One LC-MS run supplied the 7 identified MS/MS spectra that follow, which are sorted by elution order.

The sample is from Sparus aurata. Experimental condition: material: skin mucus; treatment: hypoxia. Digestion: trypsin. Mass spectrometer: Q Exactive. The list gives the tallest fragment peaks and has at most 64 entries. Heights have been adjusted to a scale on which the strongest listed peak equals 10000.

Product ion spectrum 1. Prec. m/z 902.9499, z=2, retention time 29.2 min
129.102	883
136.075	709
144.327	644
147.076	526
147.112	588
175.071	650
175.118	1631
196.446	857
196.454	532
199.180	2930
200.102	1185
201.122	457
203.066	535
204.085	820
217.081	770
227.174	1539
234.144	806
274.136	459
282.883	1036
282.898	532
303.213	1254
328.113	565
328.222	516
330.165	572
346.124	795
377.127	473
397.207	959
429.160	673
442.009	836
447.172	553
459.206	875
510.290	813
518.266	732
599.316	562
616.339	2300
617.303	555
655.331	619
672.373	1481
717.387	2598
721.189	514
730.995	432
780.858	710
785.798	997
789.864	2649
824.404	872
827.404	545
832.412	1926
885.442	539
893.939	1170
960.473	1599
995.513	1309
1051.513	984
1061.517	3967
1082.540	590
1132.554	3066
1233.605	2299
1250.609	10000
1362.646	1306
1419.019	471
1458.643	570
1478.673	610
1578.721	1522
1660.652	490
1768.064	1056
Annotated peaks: y9 (1061.52) | y10 (1132.55) | a2 (199.18) | y14++ (789.86) | y6 (717.39) | y5 (616.34) | y11 (1233.61) | y7 (832.41) | y1 (175.12) | y8 (960.47) | b2 (227.17) | y14 (1578.72) | y12 (1362.65) | y2 (303.21) | p-H2O++ (893.94) | internal ITDE (459.21) | internal TDE (346.12) | internal TD (217.08) | y14-H2O++ (780.86) | b6-H2O (655.33) | internal ITD (330.17) | internal TDE-H2O (328.11) | y5-NH3 (599.32) | y11++ (617.30) | internal TDET (447.17) | b8-H2O (827.40) | b3 (328.22)
ID: LITDETATQDTPSEKR [99%]
Elemental formula: C74H125N21O31 | Precursor error: +0.1 ppm | Source protein: Poly [ADP-ribose] polymerase (parp14rs1, A0A671W013) | Residues: 84-99

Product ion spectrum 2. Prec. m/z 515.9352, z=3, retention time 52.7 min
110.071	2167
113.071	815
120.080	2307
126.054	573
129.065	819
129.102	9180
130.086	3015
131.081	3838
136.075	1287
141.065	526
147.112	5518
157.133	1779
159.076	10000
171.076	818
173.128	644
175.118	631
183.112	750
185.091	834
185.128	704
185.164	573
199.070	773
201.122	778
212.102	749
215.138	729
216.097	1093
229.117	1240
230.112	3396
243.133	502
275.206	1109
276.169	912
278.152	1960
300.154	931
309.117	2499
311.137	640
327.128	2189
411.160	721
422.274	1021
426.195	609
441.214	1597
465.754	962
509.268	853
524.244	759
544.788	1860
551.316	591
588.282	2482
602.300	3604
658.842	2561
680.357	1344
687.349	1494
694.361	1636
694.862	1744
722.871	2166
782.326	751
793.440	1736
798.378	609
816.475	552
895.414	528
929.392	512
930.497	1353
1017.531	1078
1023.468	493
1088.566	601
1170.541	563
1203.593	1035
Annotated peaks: b2 (159.08) | y1-H2O (129.10) | y1 (147.11) | a2 (131.08) | y10++ (602.30) | b3 (230.11) | y1-NH3 (130.09) | y11++ (658.84) | Imm-F (120.08) | Imm-H (110.07) | y13++ (722.87) | y9++ (544.79) | internal AL-CO (157.13) | y12++ isotope (694.86) | y6 (793.44) | y12++ (694.36) | y7 (930.50) | y5 (680.36) | internal LD (229.12) | y2 (275.21) | y8 (1017.53) | y10 (1203.59) | y3 (422.27) | y7++ (465.75) | internal ALD (300.15) | internal FK (276.17) | y8++ (509.27) | internal GA (129.07) | internal LD-CO (201.12) | b3-H2O (212.10) | internal LE-CO (215.14) | internal DASH (411.16) | internal AL (185.13) | y9 (1088.57) | y4 (551.32) | b2-H2O (141.07) | internal LE (243.13)
ID: TGALDASHLEEFKK [99%]
Elemental formula: C68H108N18O23 | Precursor error: +0.2 ppm | Source protein: Uncharacterized LOC115581582 (LOC115581582, A0A671THP2) | Residues: 154-167

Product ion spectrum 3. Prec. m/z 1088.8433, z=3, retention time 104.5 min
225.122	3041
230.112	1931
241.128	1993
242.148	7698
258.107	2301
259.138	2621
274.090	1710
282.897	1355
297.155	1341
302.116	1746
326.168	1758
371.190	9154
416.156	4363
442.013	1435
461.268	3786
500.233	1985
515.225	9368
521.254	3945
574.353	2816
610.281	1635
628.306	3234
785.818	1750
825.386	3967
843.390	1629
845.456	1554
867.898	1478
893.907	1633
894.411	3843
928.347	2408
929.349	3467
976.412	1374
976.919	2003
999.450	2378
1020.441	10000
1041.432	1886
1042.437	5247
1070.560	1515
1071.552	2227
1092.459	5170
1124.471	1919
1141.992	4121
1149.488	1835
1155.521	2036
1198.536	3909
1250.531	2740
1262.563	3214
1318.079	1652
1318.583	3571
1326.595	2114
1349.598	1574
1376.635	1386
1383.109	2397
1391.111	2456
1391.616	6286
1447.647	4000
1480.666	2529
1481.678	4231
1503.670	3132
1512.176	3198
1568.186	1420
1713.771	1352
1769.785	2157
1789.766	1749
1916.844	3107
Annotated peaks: y10 (1020.44) | b3 (371.19) | b2 (242.15) | y25++ isotope (1391.62) | y20++ (1092.46) | y21++ (1141.99) | y26++ (1447.65) | y5 (521.25) | y22++ (1198.54) | y24-NH3++ isotope (1318.58) | y23++ (1262.56) | y27++ (1512.18) | y27-NH3++ (1503.67) | b2-NH3 (225.12) | y12 (1250.53) | y25++ (1391.11) | y24++ (1326.60) | y18++ isotope (976.92) | internal QELE (500.23) | y11 (1149.49) | y24-NH3++ (1318.08) | y13 (1349.60) | y18++ (976.41)
ID: IQELEQQIVTMSERDDVTEPSAEDSSEAK [99%]
Elemental formula: C133H218N36O57S | Precursor error: +2.9 ppm | Source protein: Golgin B1 (golgb1, A0A671VXN4) | Residues: 538-566

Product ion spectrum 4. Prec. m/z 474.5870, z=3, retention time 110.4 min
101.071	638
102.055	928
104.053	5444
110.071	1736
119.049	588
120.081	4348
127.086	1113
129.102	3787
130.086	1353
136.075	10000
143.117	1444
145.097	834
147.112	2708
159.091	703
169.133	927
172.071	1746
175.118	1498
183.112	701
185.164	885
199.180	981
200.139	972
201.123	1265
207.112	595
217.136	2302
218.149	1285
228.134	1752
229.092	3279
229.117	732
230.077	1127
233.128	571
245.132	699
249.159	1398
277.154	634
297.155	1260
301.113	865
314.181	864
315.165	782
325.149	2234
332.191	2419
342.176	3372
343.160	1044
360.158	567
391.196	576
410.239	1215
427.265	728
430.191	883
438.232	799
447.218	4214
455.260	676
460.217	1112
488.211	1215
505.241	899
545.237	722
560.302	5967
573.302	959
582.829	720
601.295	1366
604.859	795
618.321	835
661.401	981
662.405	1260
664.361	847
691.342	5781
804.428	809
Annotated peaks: Imm-Y (136.08) | y5 (560.30) | y6 (691.34) | Imm-M (104.05) | y4 (447.22) | y1-H2O (129.10) | b4 (342.18) | internal NGG (229.09) | y1 (147.11) | y3 (332.19) | internal LM-CO (217.14) | b4-NH3 (325.15) | b2 (228.13) | internal NG (172.07) | internal IY-CO (249.16) | b6-NH3 (601.30) | y1-NH3 (130.09) | y2 (218.15) | y2-NH3 (201.12) | internal DN (230.08) | internal IDN (343.16) | a2 (200.14) | y4-NH3 (430.19) | internal DNA (301.11) | y3-H2O (314.18) | b6 (618.32) | y7 (804.43) | b5-NH3 (438.23) | y3-NH3 (315.17) | internal ID (229.12) | a5 (427.27) | internal LM (245.13) | b5 (455.26) | internal IY (277.15) | internal GGIY (391.20) | internal MID (360.16)
ID: INGGIYLMIDNAK [99%]
Elemental formula: C63H104N16O19S | Precursor error: +0.5 ppm | Source protein: Keratin, type I cytoskeletal 13-like (LOC115575999, A0A671WEC4) | Residues: 166-178

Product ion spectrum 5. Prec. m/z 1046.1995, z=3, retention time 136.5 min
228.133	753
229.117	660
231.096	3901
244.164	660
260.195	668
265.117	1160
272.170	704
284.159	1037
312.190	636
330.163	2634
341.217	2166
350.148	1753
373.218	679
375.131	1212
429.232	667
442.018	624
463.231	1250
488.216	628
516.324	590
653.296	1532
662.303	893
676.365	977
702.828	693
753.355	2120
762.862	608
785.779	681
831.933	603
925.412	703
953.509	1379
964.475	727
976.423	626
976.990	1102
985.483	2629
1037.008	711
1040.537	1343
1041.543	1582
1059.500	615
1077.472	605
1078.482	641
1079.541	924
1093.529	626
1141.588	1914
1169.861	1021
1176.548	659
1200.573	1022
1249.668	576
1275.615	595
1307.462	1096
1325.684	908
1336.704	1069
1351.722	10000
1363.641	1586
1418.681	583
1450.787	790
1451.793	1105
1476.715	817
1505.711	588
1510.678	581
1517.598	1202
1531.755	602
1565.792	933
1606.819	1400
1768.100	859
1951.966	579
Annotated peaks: y12 (1351.72) | b2 (231.10) | b3 (330.16) | b14-H2O++ (753.36) | y10 (1141.59) | y9 isotope (1041.54) | b12-H2O++ (653.30) | y8 (953.51) | y9 (1040.54) | internal TY (265.12) | y13 isotope (1451.79) | y12++ (676.37) | b12++ (662.30) | y13 (1450.79) | b13-H2O++ (702.83) | y2 (260.20) | b4 (429.23) | internal EV (229.12) | internal PLT (312.19) | b10 (1059.50) | b14-H2O (1505.71)
ID: TEVVDNKDGTYTVTYVPLTSGMYTLQLK [90%]
Elemental formula: C140H222N32O47S | Precursor error: +2.6 ppm | Source protein: Filamin B (FLNB, A0A671XTP3) | Residues: 1187-1214

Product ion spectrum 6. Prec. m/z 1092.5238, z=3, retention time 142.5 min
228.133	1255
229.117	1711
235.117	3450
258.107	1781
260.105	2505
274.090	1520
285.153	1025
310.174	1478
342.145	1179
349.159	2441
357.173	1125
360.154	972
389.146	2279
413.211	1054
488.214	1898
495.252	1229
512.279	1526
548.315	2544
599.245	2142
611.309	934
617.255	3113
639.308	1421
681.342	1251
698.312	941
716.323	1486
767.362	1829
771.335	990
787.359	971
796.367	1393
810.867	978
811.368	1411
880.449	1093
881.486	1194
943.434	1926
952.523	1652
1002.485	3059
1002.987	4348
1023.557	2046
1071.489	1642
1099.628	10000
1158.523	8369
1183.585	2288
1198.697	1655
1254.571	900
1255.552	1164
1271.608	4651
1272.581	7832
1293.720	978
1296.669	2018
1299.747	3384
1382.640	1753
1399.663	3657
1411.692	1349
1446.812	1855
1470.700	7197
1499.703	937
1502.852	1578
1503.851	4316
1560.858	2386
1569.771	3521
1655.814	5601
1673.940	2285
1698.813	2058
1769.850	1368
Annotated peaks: b11 (1272.58) | y14 (1655.81) | y17++ isotope (1002.99) | y17++ (1002.49) | y4 (548.32) | internal PHN (349.16) | y10 (1183.59) | internal DLC(+57.02) (389.15) | y9 (1023.56) | y11 (1296.67) | b7 (767.36) | y8 (952.52) | y9++ (512.28) | b6 (639.31) | b14++ isotope (811.37) | y15 (1769.85) | y12 (1411.69) | y7 (881.49) | b11-NH3 (1255.55) | b8 (880.45) | b14++ (810.87) | internal PFD (360.15) | a6 (611.31) | b11-H2O (1254.57)
ID: TLTDAHQLNYDPHNPFDLC(+57.02)AASFVPLYR [90%]
Elemental formula: C148H215N39O44S | Precursor error: -0.3 ppm | Source protein: Coatomer subunit alpha (COPA, A0A671W9R9) | Residues: 1149-1176

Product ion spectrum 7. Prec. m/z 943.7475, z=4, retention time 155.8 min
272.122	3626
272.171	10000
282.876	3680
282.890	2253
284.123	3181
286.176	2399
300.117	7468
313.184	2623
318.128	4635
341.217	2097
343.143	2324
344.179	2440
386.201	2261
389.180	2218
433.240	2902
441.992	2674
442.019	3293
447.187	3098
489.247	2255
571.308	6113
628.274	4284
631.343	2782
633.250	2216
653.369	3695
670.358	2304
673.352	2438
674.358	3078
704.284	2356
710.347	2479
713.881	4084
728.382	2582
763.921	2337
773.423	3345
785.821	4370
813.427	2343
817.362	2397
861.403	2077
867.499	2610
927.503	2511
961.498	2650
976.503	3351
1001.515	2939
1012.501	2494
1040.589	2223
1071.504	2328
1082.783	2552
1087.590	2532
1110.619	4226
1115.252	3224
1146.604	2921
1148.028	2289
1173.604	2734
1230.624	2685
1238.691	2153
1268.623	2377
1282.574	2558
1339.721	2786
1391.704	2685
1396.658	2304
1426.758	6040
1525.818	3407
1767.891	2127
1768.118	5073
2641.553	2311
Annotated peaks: b3-H2O (300.12) | y13 (1426.76) | b3 (318.13) | y10 (1110.62) | y13++ (713.88) | y5 (653.37) | internal AEA (272.12) | y14 (1525.82) | y12 (1339.72) | b21++ (1173.60) | b12 (1391.70) | internal ALQ (313.18) | y7 (867.50) | internal LET (344.18) | internal ATL (286.18) | y3-NH3 (386.20) | internal LQV (341.22)
ID: TSELNSTIFRLETELAEALQVSTQATATLHLQQK [90%]
Elemental formula: C163H271N45O57 | Precursor error: -2.2 ppm | Source protein: Myosin tail domain-containing protein (LOC115593208, A0A671VLB5) | Residues: 740-773